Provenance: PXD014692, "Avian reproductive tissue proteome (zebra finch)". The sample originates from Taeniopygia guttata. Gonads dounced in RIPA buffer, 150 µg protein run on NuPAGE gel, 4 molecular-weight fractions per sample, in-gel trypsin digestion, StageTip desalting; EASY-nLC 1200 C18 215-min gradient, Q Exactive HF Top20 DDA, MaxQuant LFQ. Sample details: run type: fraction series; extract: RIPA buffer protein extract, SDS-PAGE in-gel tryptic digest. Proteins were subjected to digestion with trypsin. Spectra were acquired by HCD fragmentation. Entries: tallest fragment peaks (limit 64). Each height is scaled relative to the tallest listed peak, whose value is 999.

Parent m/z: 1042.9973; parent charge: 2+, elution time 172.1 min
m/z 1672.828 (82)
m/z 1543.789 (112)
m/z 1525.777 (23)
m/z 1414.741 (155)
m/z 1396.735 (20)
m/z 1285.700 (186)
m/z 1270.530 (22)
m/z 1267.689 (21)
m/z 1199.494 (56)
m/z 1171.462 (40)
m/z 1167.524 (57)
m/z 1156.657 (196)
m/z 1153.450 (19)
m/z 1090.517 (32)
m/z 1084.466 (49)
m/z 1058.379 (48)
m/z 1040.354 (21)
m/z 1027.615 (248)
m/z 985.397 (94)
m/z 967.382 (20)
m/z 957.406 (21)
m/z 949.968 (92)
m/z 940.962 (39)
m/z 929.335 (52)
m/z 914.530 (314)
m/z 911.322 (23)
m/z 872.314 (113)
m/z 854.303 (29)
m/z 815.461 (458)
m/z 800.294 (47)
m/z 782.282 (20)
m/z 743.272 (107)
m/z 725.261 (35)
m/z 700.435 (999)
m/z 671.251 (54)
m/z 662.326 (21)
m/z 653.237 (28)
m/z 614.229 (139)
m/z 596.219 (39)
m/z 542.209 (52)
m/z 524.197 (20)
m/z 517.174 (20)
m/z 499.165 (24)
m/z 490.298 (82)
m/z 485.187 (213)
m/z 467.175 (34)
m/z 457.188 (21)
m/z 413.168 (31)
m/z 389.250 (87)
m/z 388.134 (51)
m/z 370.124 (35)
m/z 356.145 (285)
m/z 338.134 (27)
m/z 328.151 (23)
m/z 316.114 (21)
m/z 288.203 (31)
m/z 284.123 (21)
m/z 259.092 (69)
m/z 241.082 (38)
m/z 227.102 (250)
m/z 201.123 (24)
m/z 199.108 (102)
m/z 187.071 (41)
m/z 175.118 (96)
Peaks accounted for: 175.118 (y1) | 187.071 (b2) | 199.108 (internal EP-CO) | 227.102 (internal EP) | 241.082 (internal EE-H2O) | 259.092 (internal EE) | 284.123 (b3) | 288.203 (y2) | 338.134 (internal EPE-H2O) | 356.145 (internal EPE) | 370.124 (internal EEE-H2O) | 388.134 (internal EEE) | 389.250 (y3) | 413.168 (b4) | 485.187 (internal EPEE) | 490.298 (y4) | 517.174 (internal EEEE) | 524.197 (b5-H2O) | 542.209 (b5) | 614.229 (internal PEEEE) | 653.237 (b6-H2O) | 671.251 (b6) | 700.435 (y6) | 743.272 (internal PEEEEE) | 782.282 (b7-H2O) | 800.294 (b7) | 815.461 (y7) | 911.322 (b8-H2O) | 914.530 (y8) | 929.335 (b8) | 940.962 (y16-H2O++) | 949.968 (y16++) | 1027.615 (y9) | 1058.379 (b9) | 1153.450 (b10-H2O) | 1156.657 (y10) | 1171.462 (b10) | 1267.689 (y11-H2O) | 1270.530 (b11) | 1285.700 (y11) | 1396.735 (y12-H2O) | 1414.741 (y12) | 1525.777 (y13-H2O) | 1543.789 (y13) | 1672.828 (y14)
Top hit: GEPEEEEEELVDPLTTLR
Estimated probability: 99%
Modifications: none; Calculated monoisotopic mass: 2083.9797 Da; Explained intensity: 87%; Backbone bonds with an ion: 15 of 17; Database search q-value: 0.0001; Neutral mass: 2083.980 Da